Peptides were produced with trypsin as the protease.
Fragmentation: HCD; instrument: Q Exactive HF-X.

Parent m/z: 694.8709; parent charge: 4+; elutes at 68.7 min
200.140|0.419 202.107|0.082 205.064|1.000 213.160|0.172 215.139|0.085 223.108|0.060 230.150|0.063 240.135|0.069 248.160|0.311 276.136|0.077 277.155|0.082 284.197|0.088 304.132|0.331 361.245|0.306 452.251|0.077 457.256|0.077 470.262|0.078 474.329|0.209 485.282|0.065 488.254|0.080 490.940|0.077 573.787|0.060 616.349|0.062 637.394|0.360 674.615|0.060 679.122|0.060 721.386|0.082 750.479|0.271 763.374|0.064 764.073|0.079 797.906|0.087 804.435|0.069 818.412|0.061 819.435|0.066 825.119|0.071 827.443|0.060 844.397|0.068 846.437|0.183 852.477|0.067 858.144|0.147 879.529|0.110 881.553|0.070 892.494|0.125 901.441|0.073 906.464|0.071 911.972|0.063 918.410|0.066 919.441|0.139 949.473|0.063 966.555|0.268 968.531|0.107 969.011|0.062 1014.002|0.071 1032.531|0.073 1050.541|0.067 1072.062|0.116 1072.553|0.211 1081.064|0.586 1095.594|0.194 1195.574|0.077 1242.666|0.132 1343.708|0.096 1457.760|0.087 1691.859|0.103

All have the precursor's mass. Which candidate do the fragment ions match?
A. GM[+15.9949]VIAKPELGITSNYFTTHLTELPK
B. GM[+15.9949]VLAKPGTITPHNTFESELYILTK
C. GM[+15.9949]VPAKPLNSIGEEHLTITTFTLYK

Choose B, GM[+15.9949]VLAKPGTITPHNTFESELYILTK. Count of matched b and y ions: 8 for A, 24 for B and 4 for C.

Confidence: 0.99
Ion assignments: 200.140 -> int AK; 205.064 -> b2+; 213.160 -> int VL; 215.139 -> int TI; 230.150 -> y2-H2O+; 240.135 -> b3-CH4SO+; 248.160 -> y2+; 276.136 -> a3+; 277.155 -> int LY; 284.197 -> int VLA; 304.132 -> b3+; 361.245 -> y3+; 470.262 -> int PGTIT; 474.329 -> y4+; 488.254 -> b5+; 616.349 -> b6+; 637.394 -> y5+; 750.479 -> y6+; 797.906 -> y13++; 825.119 -> y22+++; 846.437 -> y14++; 858.144 -> y23+++; 879.529 -> y7+; 949.473 -> b18++; 966.555 -> y8+; 1014.002 -> b19++; 1032.531 -> y18++; 1072.062 -> y19-H2O++; 1072.553 -> y19-NH3++; 1081.064 -> y19++; 1095.594 -> y9+; 1242.666 -> y10+; 1343.708 -> y11+; 1457.760 -> y12+; 1691.859 -> y14+